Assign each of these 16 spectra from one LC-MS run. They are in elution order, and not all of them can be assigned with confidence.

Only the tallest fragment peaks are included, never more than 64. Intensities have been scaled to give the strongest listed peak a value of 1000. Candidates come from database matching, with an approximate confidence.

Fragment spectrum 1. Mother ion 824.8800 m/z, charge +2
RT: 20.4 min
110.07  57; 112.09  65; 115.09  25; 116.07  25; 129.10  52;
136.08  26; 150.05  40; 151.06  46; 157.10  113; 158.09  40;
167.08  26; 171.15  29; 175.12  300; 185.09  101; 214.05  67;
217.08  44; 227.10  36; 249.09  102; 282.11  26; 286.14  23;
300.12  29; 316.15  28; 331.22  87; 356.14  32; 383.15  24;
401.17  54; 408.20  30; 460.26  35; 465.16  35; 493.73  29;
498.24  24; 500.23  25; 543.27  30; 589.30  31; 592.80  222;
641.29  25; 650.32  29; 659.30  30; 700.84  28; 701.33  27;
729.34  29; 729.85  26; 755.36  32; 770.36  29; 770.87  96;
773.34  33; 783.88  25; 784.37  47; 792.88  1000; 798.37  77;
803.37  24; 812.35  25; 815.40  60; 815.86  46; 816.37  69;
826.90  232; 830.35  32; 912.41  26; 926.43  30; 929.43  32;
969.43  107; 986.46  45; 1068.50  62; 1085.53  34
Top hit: TM(+15.99)TDVVGNPEEERR - firm, 99%
Peak identities:
112.09: imm. R-NH3
158.09: y1-NH3
175.12: y1
185.09: b2-CH4SO
249.09: b2
286.14: b3-CH4SO
316.15: internal TDV
331.22: y2
356.14: internal PEE
401.17: b4-CH4SO
460.26: y3
493.73: y8²⁺
500.23: b5-CH4SO
543.27: y9²⁺
589.30: y4
592.80: y10²⁺
641.29: internal PEEER
650.32: y11²⁺
700.84: y12²⁺
770.36: b8-CH4SO
792.88: prec-CH4SO²⁺
798.37: y6-NH3
815.40: y6
816.37: prec-NH3²⁺
912.41: y7-NH3
969.43: y8-NH3
986.46: y8
1068.50: y9-NH3
1085.53: y9

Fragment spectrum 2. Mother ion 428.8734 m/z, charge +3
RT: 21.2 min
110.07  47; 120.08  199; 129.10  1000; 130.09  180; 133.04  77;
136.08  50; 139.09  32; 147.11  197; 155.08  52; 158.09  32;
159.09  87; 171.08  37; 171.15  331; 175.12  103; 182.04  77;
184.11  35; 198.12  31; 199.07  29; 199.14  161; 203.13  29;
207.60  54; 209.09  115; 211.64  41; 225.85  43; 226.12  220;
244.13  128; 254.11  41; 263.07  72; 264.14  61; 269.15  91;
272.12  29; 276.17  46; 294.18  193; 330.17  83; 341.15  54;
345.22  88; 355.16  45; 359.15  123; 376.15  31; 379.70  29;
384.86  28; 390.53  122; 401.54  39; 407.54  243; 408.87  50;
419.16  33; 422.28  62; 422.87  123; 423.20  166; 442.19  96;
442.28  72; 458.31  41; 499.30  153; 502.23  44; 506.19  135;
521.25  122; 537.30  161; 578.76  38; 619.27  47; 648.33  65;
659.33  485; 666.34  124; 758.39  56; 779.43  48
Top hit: DKDM(+15.99)LEDKFK - firm, 99%
Peak identities:
120.08: imm. F
129.10: y1-H2O
130.09: y1-NH3
147.11: y1
171.08: b3-H2O²⁺
203.13: y3-NH3²⁺
211.64: y3²⁺
226.12: b2-H2O
244.13: b2
269.15: y4²⁺
276.17: y2-H2O
294.18: y2
341.15: b3-H2O
359.15: b3
376.15: internal DM(+15.99)L
390.53: y9³⁺
407.54: prec-CH4SO³⁺
422.28: y3
422.87: prec-H2O³⁺
423.20: prec-NH3³⁺
442.19: b4-CH4SO
506.19: b4
521.25: y8²⁺
537.30: y4
619.27: b5
648.33: y5-H2O
666.34: y5
779.43: y6

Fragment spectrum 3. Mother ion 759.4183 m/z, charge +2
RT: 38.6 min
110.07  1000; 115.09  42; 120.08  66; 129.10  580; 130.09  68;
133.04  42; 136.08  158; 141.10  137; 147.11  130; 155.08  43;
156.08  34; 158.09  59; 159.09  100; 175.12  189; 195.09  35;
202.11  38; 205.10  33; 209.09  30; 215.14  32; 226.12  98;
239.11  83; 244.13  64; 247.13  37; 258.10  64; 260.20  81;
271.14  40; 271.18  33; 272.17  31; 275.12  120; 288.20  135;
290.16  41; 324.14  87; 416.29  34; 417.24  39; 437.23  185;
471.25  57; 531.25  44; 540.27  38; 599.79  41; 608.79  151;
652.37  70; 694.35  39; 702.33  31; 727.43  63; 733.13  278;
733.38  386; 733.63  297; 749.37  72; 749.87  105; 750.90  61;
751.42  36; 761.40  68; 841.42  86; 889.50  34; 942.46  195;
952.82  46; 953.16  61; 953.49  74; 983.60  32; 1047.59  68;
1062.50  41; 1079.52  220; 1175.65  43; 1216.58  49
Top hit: VDKQSALM(+15.99)VNGVLK - good, 90%
Peak identities:
129.10: y1-H2O
130.09: y1-NH3
147.11: y1
260.20: y2
416.29: y4
471.25: b4
652.37: y12²⁺
750.90: prec-NH3²⁺
889.50: y8
1047.59: y10
1175.65: y11

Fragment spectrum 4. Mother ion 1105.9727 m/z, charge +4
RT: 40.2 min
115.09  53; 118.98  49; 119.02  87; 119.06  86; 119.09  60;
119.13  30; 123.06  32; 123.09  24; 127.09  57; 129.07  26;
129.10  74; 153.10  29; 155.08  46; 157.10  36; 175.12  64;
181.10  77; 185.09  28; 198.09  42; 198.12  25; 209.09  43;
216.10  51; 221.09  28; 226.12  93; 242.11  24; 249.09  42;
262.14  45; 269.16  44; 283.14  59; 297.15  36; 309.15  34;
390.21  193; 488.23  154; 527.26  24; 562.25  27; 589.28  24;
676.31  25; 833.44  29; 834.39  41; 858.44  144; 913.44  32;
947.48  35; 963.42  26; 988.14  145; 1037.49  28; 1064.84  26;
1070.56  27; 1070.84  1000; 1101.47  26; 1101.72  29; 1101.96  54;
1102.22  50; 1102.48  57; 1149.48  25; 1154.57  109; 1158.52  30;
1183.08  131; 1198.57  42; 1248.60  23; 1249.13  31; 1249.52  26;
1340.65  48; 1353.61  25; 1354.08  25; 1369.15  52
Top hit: GEEKKDDENIPMETEETHLEETTESQQNGEEGTSTPEDK - tentative, 60% or something unlisted - tentative, 40%
Peak identities:
129.10: y1-H2O
262.14: y2
488.23: y4
589.28: y5
676.31: y6
834.39: y8
963.42: y9
1101.47: prec-H2O⁴⁺
1101.72: prec-NH3⁴⁺
1149.48: y11
1158.52: b10

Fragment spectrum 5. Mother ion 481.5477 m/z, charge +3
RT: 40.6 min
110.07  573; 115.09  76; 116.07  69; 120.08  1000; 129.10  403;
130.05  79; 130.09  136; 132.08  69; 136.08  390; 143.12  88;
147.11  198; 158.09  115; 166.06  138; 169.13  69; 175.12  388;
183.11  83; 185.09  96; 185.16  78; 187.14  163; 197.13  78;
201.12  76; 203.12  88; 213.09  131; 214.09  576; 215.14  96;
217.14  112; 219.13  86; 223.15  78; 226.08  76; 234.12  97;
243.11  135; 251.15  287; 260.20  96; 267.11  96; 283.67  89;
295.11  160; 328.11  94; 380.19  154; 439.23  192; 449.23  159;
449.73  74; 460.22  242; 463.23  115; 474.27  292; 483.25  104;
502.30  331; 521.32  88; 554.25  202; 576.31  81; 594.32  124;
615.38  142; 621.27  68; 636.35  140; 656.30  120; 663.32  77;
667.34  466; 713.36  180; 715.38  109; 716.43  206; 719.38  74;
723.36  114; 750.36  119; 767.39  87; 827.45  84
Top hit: M(+15.99)ADNEVMDAFRK - tentative, 55% or MADNEVM(+15.99)DAFRK - speculative, 35%
The doubt is over which residue is modified.
Peak identities, taking the likeliest candidate:
120.08: imm. F
129.10: y1-H2O
130.09: y1-NH3
147.11: y1
460.22: prec-CH4SO³⁺
521.32: y4
636.35: y5
750.36: y6-NH3
767.39: y6
Probable co-eluting peptide: IHETIETINQLK (3+, m/z 480.26): b2 251.15, y2 260.20, b3 380.19, y4 502.30, b5 594.32, y5 615.38, y6 716.43, b6 723.36

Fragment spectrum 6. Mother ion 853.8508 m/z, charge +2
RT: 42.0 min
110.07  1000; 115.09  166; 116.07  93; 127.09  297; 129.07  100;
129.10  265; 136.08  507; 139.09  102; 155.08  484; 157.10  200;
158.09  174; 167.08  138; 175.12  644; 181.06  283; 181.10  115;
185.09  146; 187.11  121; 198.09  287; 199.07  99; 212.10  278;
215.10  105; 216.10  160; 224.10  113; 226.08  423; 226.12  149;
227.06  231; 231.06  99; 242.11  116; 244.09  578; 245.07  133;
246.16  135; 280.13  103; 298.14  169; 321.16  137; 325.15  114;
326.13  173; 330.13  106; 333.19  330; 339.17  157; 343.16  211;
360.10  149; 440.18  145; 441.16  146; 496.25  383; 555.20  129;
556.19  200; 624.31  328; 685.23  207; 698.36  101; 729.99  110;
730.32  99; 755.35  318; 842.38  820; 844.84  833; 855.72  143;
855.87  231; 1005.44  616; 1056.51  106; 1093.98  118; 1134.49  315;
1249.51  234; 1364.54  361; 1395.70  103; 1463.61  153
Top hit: QDVDDEYSMQYSAR - firm, 99%
Peak identities:
136.08: imm. Y
158.09: y1-NH3
175.12: y1
187.11: internal DV-CO
215.10: internal DV
216.10: a2
226.08: b2-H2O
227.06: b2-NH3
231.06: internal DD
244.09: b2
246.16: y2
325.15: b3-H2O
326.13: b3-NH3
330.13: internal DVD
333.19: y3
343.16: b3
360.10: internal DDE
440.18: b4-H2O
441.16: b4-NH3
496.25: y4
555.20: b5-H2O
556.19: b5-NH3
624.31: y5
685.23: b6-NH3
755.35: y6
842.38: y7
844.84: prec-H2O²⁺
1005.44: y8
1134.49: y9
1249.51: y10
1364.54: y11
1463.61: y12

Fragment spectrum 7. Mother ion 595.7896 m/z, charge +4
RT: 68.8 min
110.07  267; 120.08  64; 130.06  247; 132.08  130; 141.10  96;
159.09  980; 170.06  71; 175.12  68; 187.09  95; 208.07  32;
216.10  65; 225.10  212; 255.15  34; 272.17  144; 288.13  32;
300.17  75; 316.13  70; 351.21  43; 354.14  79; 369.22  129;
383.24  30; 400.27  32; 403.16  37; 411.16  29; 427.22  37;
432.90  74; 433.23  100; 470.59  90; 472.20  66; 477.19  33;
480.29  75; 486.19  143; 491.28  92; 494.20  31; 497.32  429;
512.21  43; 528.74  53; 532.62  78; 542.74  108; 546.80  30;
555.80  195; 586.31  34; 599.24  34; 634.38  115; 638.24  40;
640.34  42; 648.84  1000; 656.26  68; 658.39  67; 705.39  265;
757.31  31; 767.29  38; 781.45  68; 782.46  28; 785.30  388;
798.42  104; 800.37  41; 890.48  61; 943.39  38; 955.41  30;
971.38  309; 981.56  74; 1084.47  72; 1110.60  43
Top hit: SHEGTSGEWIWESLFHPPRK - firm, 99%
Peak identities:
110.07: imm. H
120.08: imm. F
159.09: imm. W
225.10: b2
272.17: internal WI-CO
288.13: internal EW-CO
300.17: internal WI
316.13: internal EW
351.21: internal PPR
354.14: b3
383.24: y3-NH3
400.27: y3
403.16: internal WES
411.16: b4
432.90: y10³⁺
433.23: y10³⁺ 13C
470.59: y11³⁺
477.19: b9-H2O²⁺
480.29: y4-NH3
486.19: b9²⁺
491.28: y8²⁺
494.20: b5-H2O
497.32: y4
512.21: b5
532.62: y12³⁺
542.74: b10²⁺
546.80: y9-H2O²⁺
555.80: y9²⁺
599.24: b6
634.38: y5
638.24: b7-H2O
640.34: y10-NH3²⁺
648.84: y10²⁺
656.26: b7
705.39: y11²⁺
757.31: a8
767.29: b8-H2O
781.45: y6
785.30: b8
798.42: y12²⁺
943.39: a9
971.38: b9
981.56: y8
1084.47: b10
1110.60: y9

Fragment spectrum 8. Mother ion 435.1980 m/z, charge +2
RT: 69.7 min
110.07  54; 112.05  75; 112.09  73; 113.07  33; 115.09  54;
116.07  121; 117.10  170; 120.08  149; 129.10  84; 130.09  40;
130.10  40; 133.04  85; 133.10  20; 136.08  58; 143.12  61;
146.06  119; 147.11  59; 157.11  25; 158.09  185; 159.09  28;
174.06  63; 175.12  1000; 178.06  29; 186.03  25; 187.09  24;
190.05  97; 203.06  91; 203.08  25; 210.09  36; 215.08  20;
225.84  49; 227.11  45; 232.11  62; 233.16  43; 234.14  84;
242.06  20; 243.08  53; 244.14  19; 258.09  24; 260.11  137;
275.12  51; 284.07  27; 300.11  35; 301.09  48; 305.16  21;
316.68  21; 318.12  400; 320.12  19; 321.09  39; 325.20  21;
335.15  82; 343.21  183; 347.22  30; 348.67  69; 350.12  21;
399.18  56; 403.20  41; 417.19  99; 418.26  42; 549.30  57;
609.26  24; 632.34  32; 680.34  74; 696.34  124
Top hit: (+42.01)-MM(+15.99)MALSK - fair, 70% or (+42.01)-M(+15.99)MMALSK - speculative, 20%
The doubt is over which residue is modified.
Peak identities, taking the likeliest candidate:
129.10: y1-H2O
130.09: y1-NH3
146.06: a1
147.11: y1
174.06: b1
234.14: y2
316.68: y6-CH4SO²⁺
321.09: b2
347.22: y3
348.67: y6²⁺
403.20: prec-CH4SO²⁺
418.26: y4
549.30: y5
632.34: y6-CH4SO
696.34: y6

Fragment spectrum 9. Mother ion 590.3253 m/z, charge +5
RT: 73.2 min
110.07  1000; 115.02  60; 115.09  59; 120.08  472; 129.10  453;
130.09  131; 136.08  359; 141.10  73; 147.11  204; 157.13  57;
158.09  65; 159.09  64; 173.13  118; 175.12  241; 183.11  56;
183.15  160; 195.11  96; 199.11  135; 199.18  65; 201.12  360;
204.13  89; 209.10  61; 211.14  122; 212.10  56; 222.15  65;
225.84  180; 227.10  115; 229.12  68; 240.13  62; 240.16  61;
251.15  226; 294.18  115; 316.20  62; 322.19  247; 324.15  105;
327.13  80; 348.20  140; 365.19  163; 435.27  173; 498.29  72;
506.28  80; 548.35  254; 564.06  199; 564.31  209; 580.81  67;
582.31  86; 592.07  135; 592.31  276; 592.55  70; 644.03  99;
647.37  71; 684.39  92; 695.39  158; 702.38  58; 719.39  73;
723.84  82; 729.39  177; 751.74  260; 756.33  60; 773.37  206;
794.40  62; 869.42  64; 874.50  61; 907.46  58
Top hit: LHALLM(+15.99)PPEPIIINHVISVDPNDQKK - good, 90%
Peak identities:
110.07: imm. H
129.10: y1-H2O
130.09: y1-NH3
147.11: y1
251.15: b2
322.19: b3
324.15: internal PPE
327.13: internal DPN
348.20: b6²⁺
365.19: y6²⁺
435.27: b4
548.35: b5
644.03: y17³⁺
695.39: b6
719.39: y19³⁺
729.39: y6
751.74: y20³⁺

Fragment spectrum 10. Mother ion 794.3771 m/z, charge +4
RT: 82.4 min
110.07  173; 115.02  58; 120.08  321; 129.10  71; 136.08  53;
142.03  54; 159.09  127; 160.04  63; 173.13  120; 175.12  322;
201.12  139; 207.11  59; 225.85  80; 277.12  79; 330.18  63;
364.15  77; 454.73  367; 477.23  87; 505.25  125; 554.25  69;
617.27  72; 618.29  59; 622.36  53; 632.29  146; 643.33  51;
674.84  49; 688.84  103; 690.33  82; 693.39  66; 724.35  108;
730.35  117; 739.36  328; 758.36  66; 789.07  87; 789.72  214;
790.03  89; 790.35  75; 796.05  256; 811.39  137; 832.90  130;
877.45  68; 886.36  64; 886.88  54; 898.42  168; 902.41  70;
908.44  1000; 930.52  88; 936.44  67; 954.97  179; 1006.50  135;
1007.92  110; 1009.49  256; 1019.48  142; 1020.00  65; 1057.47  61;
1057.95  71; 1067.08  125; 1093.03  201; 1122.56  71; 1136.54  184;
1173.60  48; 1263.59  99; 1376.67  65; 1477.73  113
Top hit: LNIHVGNISLVDQFEWDM(+15.99)SEKENSPEK - tentative, 60% or something unlisted - tentative, 40%
Peak identities:
110.07: imm. H
120.08: imm. F
129.10: y1-H2O
159.09: imm. W
693.39: b13-H2O²⁺
886.36: y14²⁺
930.52: b9-H2O
1007.92: y16²⁺
1057.47: y17²⁺

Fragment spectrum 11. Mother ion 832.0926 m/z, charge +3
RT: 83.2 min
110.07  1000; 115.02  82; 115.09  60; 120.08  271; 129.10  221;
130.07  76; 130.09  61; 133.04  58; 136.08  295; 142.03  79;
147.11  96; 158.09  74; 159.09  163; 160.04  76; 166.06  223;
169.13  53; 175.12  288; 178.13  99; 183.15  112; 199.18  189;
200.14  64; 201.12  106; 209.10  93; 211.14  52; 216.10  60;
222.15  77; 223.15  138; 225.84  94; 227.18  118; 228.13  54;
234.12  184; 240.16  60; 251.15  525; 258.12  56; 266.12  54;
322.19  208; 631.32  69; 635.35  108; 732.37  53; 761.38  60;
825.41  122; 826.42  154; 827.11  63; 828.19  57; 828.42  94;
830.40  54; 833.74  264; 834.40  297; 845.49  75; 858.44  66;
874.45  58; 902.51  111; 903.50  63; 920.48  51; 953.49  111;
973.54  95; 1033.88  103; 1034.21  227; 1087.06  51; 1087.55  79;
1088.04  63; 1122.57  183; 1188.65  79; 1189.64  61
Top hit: LHAWFSWLHQSQAGPLPLSYR - good, 90%
Peak identities:
110.07: imm. H
120.08: imm. F
136.08: imm. Y
158.09: y1-NH3
159.09: imm. W
175.12: y1
183.15: internal PL-CO
201.12: internal LS
209.10: internal HA
211.14: internal PL
216.10: internal QS
223.15: a2
251.15: b2
266.12: internal HQ
322.19: b3
635.35: y5
761.38: b12²⁺
825.41: b14²⁺
826.42: prec-NH3³⁺
845.49: y7
902.51: y8
920.48: y16²⁺
973.54: y9
1087.06: y18²⁺
1087.55: y18²⁺ 13C
1122.57: y19²⁺
1188.65: y11

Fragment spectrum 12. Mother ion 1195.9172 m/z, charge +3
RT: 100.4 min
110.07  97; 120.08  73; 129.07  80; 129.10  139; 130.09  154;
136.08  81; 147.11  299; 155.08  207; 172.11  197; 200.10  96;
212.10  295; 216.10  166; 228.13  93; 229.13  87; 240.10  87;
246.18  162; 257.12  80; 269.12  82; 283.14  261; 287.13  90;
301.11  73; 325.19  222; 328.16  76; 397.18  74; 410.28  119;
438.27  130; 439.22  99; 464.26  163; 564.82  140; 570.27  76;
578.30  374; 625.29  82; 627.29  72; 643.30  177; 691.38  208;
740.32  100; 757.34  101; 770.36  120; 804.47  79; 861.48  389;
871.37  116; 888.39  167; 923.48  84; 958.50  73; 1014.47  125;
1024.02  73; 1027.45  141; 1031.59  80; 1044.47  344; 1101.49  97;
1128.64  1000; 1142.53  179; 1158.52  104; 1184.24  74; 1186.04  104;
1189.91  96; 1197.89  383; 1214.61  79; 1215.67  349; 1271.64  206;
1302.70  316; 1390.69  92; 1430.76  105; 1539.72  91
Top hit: SGSSPNLNMGVGGPGQVMASQAQQSSPGLGLINSMVK - firm, 99%
Peak identities:
129.10: y1-H2O
130.09: y1-NH3
147.11: y1
155.08: internal GP
172.11: internal QA-CO
200.10: internal QA
212.10: internal PN
216.10: internal SQ
228.13: internal NL
229.13: internal QQ-CO
246.18: y2
257.12: internal QQ
269.12: internal GGPG
283.14: internal PGQ
287.13: internal ASQ
301.11: b4-H2O
325.19: internal PNL
328.16: internal QAQ
438.27: internal PGLGL
464.26: y4
564.82: y11²⁺
570.27: internal PNLNM
578.30: y5
625.29: b7-H2O
627.29: internal PNLNMG
643.30: b7
691.38: y6
740.32: b8-NH3
757.34: b8
804.47: y7
861.48: y8
888.39: b9
958.50: y19²⁺
1024.02: y20²⁺
1027.45: b11-NH3
1031.59: y10
1044.47: b11
1101.49: b12
1128.64: y11
1158.52: b13
1189.91: prec-H2O³⁺
1214.61: y24²⁺
1215.67: y12
1271.64: y26²⁺
1302.70: y13
1430.76: y14
1539.72: b17

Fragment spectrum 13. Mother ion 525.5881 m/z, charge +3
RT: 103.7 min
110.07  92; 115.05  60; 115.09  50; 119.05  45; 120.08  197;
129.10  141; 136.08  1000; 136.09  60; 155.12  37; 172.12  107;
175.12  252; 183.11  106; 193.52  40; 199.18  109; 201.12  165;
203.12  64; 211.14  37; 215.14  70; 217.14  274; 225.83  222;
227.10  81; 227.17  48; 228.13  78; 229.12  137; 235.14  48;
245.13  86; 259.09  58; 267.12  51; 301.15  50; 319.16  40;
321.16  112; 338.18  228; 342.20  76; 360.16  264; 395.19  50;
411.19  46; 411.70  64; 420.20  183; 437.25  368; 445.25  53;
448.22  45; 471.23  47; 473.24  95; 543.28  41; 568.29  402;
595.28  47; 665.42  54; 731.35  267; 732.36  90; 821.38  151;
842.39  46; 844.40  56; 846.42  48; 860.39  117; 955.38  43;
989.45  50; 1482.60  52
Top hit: MIDLLEEYMVYR - firm, 99%
Peak identities:
136.08: imm. Y
175.12: y1
199.18: internal LL-CO
201.12: internal ID-CO
217.14: a2
227.17: internal LL
229.12: internal ID
245.13: b2
259.09: internal EE
321.16: y2-NH3
338.18: y2
342.20: internal IDL
360.16: b3
437.25: y3
445.25: a4
473.24: b4
568.29: y4
731.35: y5
842.39: y6-H2O
844.40: b7
860.39: y6

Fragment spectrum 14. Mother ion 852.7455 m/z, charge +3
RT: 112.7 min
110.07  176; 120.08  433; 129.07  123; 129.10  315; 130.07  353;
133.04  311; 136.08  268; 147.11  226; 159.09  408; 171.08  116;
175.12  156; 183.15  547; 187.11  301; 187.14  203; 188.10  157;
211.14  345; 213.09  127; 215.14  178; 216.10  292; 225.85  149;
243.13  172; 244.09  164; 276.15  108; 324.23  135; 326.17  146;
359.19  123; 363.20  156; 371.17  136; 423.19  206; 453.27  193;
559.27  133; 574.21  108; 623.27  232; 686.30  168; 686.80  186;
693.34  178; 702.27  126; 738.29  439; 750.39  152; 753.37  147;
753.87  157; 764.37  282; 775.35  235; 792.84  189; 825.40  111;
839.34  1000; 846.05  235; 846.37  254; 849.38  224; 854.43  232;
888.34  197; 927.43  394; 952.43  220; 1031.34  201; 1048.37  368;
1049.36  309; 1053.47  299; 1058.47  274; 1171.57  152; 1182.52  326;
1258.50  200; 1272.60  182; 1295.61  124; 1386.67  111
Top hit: DVENELSDKIEILMYC(+57.02)QLTSR - good, 90%
Peak identities:
133.04: imm. C(cam)
136.08: imm. Y
175.12: y1
187.11: a2
363.20: y3
693.34: b12²⁺
764.37: y6
927.43: y7
1058.47: y8
1171.57: y9
1272.60: b11
Probable co-eluting peptide: NTGDADQWC(+57.02)PLLETLTDAEM(+15.99)EK (3+, m/z 851.70): y1 147.11, b2 216.10, y2 276.15, y3 423.19, b6 574.21, y5 623.27, b7 702.27, y7 839.34, y8 952.43, y10 1182.52, y11 1295.61

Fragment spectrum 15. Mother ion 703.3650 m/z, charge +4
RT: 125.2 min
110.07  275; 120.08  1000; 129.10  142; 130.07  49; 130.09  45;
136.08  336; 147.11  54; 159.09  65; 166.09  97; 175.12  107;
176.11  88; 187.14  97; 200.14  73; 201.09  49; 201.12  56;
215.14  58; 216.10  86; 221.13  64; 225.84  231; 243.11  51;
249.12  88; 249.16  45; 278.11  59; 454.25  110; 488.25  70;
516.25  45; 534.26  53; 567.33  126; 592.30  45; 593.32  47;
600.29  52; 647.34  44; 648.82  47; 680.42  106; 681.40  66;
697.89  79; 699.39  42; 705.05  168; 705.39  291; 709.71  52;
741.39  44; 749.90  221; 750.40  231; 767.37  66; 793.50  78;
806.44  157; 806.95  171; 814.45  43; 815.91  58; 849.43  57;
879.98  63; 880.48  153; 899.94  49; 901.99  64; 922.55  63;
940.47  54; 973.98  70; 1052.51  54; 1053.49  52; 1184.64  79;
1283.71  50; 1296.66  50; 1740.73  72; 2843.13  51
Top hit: FTEGVLYNQFLSQVDFELLLAHAR - firm, 99%
Peak identities:
110.07: imm. H
120.08: imm. F
136.08: imm. Y
175.12: y1
201.12: internal LS
216.10: internal SQ
221.13: a2
243.11: internal NQ
249.12: b2
278.11: internal YN
454.25: y4
516.25: b5-H2O
534.26: b5
567.33: y5
647.34: b6
680.42: y6
697.89: y12-NH3²⁺
741.39: y13-NH3²⁺
749.90: y13²⁺
750.40: y13²⁺ 13C
793.50: y7
806.44: y14²⁺
806.95: y14²⁺ 13C
879.98: y15²⁺
922.55: y8
1052.51: b9
1184.64: y10
1283.71: y11

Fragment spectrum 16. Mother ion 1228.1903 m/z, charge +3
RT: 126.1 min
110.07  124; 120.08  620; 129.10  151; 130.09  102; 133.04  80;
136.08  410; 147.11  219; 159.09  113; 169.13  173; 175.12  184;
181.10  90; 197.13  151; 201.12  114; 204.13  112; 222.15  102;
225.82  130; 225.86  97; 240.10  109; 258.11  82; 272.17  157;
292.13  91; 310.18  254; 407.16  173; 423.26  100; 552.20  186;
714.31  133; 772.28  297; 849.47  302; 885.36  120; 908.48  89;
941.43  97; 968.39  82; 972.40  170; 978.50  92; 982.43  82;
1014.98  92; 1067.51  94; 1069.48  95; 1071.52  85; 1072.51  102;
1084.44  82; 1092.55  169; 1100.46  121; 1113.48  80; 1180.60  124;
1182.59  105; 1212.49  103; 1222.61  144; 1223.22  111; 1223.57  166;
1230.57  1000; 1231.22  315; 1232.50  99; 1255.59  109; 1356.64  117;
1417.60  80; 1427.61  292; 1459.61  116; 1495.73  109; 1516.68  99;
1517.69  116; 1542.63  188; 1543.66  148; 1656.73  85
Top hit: YQDIDSM(+15.99)VEDFVMMFNNAC(+57.02)TYNEPESLIYK - fair, 80% or something unlisted - speculative, 20%
Peak identities:
120.08: imm. F
129.10: y1-H2O
130.09: y1-NH3
133.04: imm. C(cam)
136.08: imm. Y
147.11: y1
292.13: b2
310.18: y2
407.16: b3
423.26: y3
849.47: y7
968.39: b8
978.50: y8
1092.55: y9
1212.49: b10
1255.59: y10
1356.64: y11
1516.68: y12
1517.69: y12 13C

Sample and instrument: This one is from Homo sapiens. Experimental condition: strain: Expi293F; material: purified recombinant PBAF complex bound to acetylated nucleosome; treatment: DSS cross-linking with ADP-BeF3. Digestion of the proteins employed trypsin. For these measurements the instrument was Q Exactive and fragmentation was done by HCD.